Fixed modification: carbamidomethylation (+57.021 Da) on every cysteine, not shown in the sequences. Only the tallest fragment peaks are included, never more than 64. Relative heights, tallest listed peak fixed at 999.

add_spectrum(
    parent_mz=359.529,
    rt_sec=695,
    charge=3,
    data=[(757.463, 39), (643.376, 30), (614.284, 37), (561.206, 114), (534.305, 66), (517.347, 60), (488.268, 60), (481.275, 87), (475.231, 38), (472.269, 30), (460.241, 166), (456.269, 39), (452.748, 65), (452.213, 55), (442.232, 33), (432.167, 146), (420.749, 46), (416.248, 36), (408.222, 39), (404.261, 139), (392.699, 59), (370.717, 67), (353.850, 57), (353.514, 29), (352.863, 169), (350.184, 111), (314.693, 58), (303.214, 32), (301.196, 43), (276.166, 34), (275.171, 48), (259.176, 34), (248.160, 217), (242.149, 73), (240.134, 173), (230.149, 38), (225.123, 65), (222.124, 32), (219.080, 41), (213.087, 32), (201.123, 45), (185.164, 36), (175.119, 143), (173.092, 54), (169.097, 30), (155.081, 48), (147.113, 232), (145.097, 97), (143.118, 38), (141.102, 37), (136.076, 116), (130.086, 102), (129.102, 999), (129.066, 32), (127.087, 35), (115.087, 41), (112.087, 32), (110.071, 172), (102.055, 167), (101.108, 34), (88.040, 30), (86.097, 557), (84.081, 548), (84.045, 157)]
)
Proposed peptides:
- TAM(+15.99)AAAKAPTK (confident, 99%)
Formula: C45H81N13O15S | Share of listed intensity explained: 43% | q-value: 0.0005 | Neutral mass: 1075.565 Da | Order not shown by the fragments: A4-K7, A8-P9
Fragment ions:
| m/z | ion |
|---|---|
| 147.113 | y1 |
| 248.160 | y2 |
| 416.248 | y4 |
| 757.463 | y8 |
| 452.748 | y9 2+ |
| 488.268 | y10 2+ |
| 173.092 | b2 |
| 129.102 | y1-H2O |
| 130.086 | y1-NH3 |
| 230.149 | y2-H2O |
| 370.717 | y8-NH3 2+ |
| 420.749 | y9-CH4SO 2+ |
| 456.269 | y10-CH4SO 2+ |
| 155.081 | b2-H2O |
| 145.097 | a2 |
| 353.850 | precursor-NH3 3+ |
| 84.081 | imm K-NH3 |
| 101.108 | imm K |

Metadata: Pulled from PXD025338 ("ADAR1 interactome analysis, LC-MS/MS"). The sample analysed here came from Homo sapiens. Sample details: strain: HEK-293T; material: cells. Proteins were proteolysed with trypsin. MS2 spectra: HCD, acquired on Q Exactive.